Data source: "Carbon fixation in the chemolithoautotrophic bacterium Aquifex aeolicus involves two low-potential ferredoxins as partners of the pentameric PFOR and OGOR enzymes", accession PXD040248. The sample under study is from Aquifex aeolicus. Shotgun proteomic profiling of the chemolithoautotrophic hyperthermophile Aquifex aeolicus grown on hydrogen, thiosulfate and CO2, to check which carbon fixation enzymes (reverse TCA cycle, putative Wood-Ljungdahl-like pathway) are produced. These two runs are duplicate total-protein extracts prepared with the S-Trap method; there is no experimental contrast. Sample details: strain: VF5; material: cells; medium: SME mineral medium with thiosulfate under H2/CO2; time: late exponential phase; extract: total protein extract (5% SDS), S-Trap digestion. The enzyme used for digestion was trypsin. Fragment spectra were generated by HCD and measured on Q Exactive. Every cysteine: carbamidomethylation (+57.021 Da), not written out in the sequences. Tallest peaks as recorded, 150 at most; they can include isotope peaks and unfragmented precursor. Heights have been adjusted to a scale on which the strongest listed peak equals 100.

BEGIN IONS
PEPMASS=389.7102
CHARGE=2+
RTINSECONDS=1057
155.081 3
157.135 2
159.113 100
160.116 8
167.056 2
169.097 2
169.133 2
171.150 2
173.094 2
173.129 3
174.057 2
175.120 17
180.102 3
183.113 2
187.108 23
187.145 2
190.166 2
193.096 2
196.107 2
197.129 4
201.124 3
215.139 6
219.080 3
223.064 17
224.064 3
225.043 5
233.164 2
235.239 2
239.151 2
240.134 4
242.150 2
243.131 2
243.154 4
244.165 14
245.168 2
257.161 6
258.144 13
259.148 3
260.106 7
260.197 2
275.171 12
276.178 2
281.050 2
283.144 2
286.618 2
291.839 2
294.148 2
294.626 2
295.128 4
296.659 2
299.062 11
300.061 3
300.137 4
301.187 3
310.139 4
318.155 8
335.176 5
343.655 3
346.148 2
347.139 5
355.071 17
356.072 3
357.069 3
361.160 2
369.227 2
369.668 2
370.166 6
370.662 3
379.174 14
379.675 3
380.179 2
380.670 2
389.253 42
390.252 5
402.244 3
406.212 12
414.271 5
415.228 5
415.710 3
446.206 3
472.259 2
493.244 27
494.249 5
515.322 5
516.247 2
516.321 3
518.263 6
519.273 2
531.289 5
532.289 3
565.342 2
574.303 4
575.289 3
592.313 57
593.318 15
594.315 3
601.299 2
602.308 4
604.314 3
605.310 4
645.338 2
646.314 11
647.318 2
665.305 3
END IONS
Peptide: SVVSMQK
Reliability: 95%
Other candidates: none in contention
Formula: C32H59N9O11S
Intensity explained: 46%
Cleavages seen: 4 of 6
Species: Aquifex aeolicus
Neutral mass: 777.406 Da
Fragment assignments:
* 159.113 = a2
* 160.116 = a2 isotope
* 169.097 = b2-H2O
* 187.108 = b2
* 219.080 = internal SM
* 257.161 = y2-H2O
* 258.144 = y2-NH3
* 259.148 = y2-NH3 isotope
* 260.106 = internal MQ
* 275.171 = y2
* 296.659 = y5^2
* 347.139 = internal SMQ
* 406.212 = y3
* 446.206 = internal VSMQ
* 493.244 = y4
* 494.249 = y4 isotope
* 574.303 = y5-H2O
* 575.289 = y5-NH3
* 592.313 = y5
* 593.318 = y5 isotope
* 594.315 = y5 2nd isotope